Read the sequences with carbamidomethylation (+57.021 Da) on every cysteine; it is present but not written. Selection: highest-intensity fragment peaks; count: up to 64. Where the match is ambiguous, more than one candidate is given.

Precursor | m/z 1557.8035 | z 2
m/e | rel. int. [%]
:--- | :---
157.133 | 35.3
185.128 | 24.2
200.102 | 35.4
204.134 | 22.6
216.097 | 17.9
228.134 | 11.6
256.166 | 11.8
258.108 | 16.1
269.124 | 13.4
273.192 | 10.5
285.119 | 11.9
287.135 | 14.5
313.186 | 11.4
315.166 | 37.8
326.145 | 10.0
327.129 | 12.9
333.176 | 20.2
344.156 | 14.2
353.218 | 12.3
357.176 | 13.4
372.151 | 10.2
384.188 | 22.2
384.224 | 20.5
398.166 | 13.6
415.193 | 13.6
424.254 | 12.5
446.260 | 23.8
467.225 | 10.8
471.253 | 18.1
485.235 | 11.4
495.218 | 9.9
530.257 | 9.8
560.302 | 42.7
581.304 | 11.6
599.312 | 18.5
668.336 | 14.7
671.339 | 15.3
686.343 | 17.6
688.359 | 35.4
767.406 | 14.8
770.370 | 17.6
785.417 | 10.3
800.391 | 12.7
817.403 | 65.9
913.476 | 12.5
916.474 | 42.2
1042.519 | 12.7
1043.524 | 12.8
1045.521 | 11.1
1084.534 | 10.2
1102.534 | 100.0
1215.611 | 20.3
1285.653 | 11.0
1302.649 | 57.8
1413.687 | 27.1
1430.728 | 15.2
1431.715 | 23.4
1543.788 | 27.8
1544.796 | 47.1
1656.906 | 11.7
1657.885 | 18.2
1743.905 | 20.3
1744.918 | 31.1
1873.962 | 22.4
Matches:
  AIAQSQSVQESLESLLQSIGEVEQNLEGK (confident)
Modified residues: none
Calculated mass: 3113.5728 Da
Error: +6.3 ppm
Backbone bonds with an ion: 23 of 28
From protein: Microtubule-actin cross-linking factor 1, isoforms 1/2/3/4/5 (MACF1, Q9UPN3)
Position in protein: 4110-4138
Organism: Homo sapiens
Peaks accounted for: y10 at 1102.534 | y7 at 817.403 | y12 at 1302.649 | y14 13C at 1544.796 | y5 at 560.302 | y8 at 916.474 | y3-H2O at 315.166 | y6 at 688.359 | int. AQ at 200.102 | a2 at 157.133 | y16 13C at 1744.918 | y14 at 1543.788 | y13-NH3 at 1413.687 | b2 at 185.128 | y4 at 446.260 | y2 at 204.134 | b4 at 384.224 | y16 at 1743.905 | y11 at 1215.611 | y3 at 333.176 | b6 at 599.312 | b5 at 471.253 | int. QS at 216.097 | b7 at 686.343 | int. QE at 258.108 | y6-NH3 at 671.339 | y13 at 1430.728 | b8-H2O at 767.406 | b7-H2O at 668.336 | int. AQS at 287.135 | int. QSQ at 344.156 | int. AQSQ at 415.193 | int. AQS-H2O at 269.124 | int. VQE at 357.176 | b10 13C at 1043.524 | b10 at 1042.519 | b9 at 913.476 | b3 at 256.166 | int. VQ at 228.134 | b6-H2O at 581.304 | int. IAQ at 313.186 | int. EQNL at 485.235 | y9 at 1045.521 | b8 at 785.417 | y10-H2O at 1084.534 | int. EQN at 372.151 | int. QSQ-H2O at 326.145

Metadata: Sampled organism(s): Homo sapiens. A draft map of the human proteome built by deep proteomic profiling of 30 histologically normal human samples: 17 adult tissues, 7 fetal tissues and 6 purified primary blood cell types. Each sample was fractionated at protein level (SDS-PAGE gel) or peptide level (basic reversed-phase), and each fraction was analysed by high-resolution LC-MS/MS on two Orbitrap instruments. Proteolysis: trypsin. Fragmentation used: HCD.